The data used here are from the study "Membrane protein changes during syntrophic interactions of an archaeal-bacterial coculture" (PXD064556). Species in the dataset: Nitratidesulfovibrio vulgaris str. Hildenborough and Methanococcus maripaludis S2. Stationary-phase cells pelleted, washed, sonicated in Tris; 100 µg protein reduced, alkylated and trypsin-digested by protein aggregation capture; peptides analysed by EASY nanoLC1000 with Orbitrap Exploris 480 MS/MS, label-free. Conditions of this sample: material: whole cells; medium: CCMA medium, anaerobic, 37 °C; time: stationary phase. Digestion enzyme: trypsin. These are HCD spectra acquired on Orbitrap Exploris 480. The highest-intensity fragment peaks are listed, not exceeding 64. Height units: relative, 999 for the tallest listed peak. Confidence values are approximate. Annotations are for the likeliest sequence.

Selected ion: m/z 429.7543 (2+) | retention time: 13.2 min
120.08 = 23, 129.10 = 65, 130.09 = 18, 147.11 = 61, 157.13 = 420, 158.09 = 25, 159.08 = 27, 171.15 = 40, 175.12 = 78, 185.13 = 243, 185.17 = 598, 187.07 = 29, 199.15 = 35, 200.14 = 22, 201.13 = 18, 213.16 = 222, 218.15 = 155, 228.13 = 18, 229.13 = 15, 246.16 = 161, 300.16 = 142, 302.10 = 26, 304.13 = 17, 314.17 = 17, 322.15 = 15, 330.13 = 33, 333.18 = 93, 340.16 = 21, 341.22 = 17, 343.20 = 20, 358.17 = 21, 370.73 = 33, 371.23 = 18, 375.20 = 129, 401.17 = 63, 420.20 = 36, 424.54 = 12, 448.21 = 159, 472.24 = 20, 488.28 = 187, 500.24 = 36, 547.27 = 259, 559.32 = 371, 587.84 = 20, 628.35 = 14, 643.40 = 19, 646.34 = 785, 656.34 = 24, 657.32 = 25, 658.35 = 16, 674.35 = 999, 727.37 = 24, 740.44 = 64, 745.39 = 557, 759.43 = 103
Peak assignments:
mz,ion
147.11,y1+
218.15,y2+
333.18,y3+
448.21,y4+
547.27,y5+
646.34,y6+
759.43,y7+
213.16,b2+
129.10,y1-H2O+
130.09,y1-NH3+
200.14,y2-H2O+
201.13,y2-NH3+
185.17,a2+
302.10,int DDA
314.17,int VVD
330.13,int VDD
401.17,int VDDA
Putative peptide: VIVVDDAK (99%)
Mods: none
Chemical formula: C38H67N9O13
Calculated mass: 857.4858 Da
Precursor mass error: +9.6 ppm
Share of listed intensity explained: 40%
Cleavages seen: 7 of 7
Source protein: SUF system FeS cluster assembly SufBD core domain-containing protein (MMP1169, Q6LY24)
Residues whose order the peaks leave open: none